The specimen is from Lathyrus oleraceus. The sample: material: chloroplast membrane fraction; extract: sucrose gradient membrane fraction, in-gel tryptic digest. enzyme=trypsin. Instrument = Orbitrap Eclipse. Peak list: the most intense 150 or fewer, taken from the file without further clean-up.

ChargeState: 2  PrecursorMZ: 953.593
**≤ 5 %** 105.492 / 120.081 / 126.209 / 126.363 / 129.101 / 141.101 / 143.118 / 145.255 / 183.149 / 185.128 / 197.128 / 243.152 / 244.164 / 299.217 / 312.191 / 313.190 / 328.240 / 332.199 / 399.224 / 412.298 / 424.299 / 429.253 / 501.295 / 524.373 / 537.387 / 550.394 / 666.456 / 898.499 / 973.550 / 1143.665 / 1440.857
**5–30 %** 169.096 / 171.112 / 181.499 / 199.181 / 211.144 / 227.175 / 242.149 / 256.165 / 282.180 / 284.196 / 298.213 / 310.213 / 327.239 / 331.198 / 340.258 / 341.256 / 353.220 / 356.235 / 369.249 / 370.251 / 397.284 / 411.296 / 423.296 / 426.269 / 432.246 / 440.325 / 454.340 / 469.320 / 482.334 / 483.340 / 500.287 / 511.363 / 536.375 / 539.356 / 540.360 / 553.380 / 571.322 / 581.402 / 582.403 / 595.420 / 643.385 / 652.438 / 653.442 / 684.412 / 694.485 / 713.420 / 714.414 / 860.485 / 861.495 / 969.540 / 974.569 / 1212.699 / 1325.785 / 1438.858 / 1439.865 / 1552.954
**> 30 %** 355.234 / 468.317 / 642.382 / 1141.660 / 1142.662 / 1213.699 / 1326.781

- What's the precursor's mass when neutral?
  1905.171 Da [(m/z − 1.00728) × 2].

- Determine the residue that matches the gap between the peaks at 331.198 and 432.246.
  The residue matching the gap of 101.048 is threonine (T), residue mass 101.048.

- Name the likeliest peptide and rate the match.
  VAALILIAPAIFAPLTSPK, 0.99

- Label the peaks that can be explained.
  120.081 imm F | 129.101 y_1-H2O+ | 143.118 a_2+ | 171.112 b_2+ | 242.149 b_3+ | 243.152 b_3+ iso1 | 244.164 y_2+ | 256.165 internal AAL | 282.180 internal IAP | 298.213 internal ALI | 299.217 internal ALI iso1 | 312.191 internal PLT | 313.190 y_3-H2O+ | 327.239 a_4+ | 328.240 a_4+ iso1 | 331.198 y_3+ | 332.199 internal AIF | 340.258 internal LIL | 353.220 internal IAPA | 355.234 b_4+ | 356.235 b_4+ iso1 | 369.249 internal AALI | 370.251 internal AALI iso1 | 399.224 internal PLTS | 411.296 internal ALIL | 412.298 internal ALIL iso1 | 432.246 y_4+ | 440.325 a_5+ | 468.317 b_5+ | 469.320 b_5+ iso1 | 500.287 internal PAIFA | 501.295 internal PAIFA iso1 | 581.402 b_6+ | 582.403 b_6+ iso1 | 642.382 y_6+ | 643.385 y_6+ iso1 | 694.485 b_7+ | 713.420 y_7+ | 860.485 y_8+ | 861.495 y_8+ iso1 | 1141.660 y_11+ | 1212.699 y_12+ | 1325.785 y_13+ | 1438.858 y_14+

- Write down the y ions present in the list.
  y2, y3, y4, y6, y7, y8, y11, y12, y13 and y14.

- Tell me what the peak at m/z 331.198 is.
  The peak at m/z 331.198 is y_3+: the last 3 residues (SPK), charge 1+.

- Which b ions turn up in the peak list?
  b2, b3, b4, b5, b6 and b7.

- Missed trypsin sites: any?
  None.